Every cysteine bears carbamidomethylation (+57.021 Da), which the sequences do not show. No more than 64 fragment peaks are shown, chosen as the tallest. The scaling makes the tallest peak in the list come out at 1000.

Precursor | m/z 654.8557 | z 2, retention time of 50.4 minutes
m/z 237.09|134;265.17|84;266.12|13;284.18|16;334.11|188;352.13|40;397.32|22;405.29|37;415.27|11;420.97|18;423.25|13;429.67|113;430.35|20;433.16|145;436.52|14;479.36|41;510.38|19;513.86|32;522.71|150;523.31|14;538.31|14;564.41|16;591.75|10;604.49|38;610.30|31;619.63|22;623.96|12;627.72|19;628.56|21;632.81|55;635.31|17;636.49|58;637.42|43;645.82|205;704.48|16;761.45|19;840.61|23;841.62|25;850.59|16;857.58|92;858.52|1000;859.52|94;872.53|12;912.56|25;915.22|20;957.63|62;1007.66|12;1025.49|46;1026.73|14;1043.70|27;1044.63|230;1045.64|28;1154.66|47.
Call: TYSVPNHIIEK[Label:13C(6)15N(2)] (99%)
Molecular formula: C53[13C]6H93N13[15N]2O18
Precursor mass error: +0.3 ppm
Explained intensity: 80%
Bonds covered: 8 of 10
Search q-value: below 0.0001
Observed mass: 1307.697 Da
Interpreted peaks:
  237.09 a2
  265.17 b2
  284.18 y2
  334.11 b3-H2O
  352.13 b3
  397.32 y3
  429.67 y7++
  433.16 b4-H2O
  479.36 y8++
  510.38 y4
  522.71 y9++
  604.49 y10++
  645.82 prec-H2O++
  840.61 y7-H2O
  841.62 y7-NH3
  858.52 y7
  859.52 y7 iso1
  912.56 b8
  957.63 y8
  1025.49 b9
  1044.63 y9
  1045.64 y9 iso1
  1154.66 b10

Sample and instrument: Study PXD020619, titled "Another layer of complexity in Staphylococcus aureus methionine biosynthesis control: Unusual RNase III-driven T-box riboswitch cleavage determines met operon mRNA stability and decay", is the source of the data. In terms of species, the sample is from Staphylococcus aureus subsp. aureus str. Newman. Enzymatic digestion was performed using trypsin. Precursors were fragmented using CID. Fragments were measured at unit resolution, so match them within 0.5 m/z.